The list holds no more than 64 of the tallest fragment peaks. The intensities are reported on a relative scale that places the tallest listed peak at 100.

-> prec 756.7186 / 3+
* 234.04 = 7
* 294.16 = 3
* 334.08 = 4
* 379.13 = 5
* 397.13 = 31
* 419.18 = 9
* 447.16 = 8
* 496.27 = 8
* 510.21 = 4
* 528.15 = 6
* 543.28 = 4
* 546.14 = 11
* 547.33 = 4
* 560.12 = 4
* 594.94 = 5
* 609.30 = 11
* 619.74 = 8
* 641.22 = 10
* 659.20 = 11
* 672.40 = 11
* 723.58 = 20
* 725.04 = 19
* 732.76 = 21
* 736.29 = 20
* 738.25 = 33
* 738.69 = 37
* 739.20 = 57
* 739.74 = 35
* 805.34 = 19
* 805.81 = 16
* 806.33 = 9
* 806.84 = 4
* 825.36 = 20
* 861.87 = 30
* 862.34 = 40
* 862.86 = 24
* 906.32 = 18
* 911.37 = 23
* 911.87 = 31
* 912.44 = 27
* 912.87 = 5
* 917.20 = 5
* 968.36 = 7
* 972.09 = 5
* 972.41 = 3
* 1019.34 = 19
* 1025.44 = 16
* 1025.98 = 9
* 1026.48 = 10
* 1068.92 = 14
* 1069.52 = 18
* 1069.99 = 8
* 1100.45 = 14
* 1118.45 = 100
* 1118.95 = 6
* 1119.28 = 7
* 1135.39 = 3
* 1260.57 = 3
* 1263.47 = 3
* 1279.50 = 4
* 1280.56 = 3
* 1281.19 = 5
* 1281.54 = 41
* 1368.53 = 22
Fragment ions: 234.04 -> y2 | 334.08 -> b3 | 419.18 -> a4 | 447.16 -> b4 | 528.15 -> b5-H2O | 546.14 -> b5 | 547.33 -> b5 M+1 | 619.74 -> y11++ | 641.22 -> b6-H2O | 659.20 -> b6 | 672.40 -> b12-H2O++ | 805.34 -> y14++ | 862.34 -> y15++ | 911.87 -> y16++ | 912.44 -> b16++ | 968.36 -> y17++ | 1025.44 -> y18++ | 1069.52 -> y19++ | 1260.57 -> b11
Match: MSDIVLEELDDTHLLVNPSK
Certainty: 0.99
Calculated mass: 2267.1355 Da | Precursor mass error: -0.7 ppm | Share of listed intensity explained: 25% | Bonds covered: 10 of 19 | From protein: General transcription and DNA repair factor IIH subunit TFB5 (TFB5, Q3E7C1) | Protein positions: 27-46 | Neutral mass: 2267.134 Da

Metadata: The sample was taken from Saccharomyces cerevisiae. Sample details: material: Rad3-protein A immunoprecipitate (TFIIH) from whole-cell extract; medium: CSM minus leucine; extract: IgG pull-down, TEV elution, trypsin digest. Enzymatic digestion was performed using trypsin. Tandem mass spectra were obtained on Orbitrap Eclipse. MS2 resolution: low (0.5 m/z tolerance).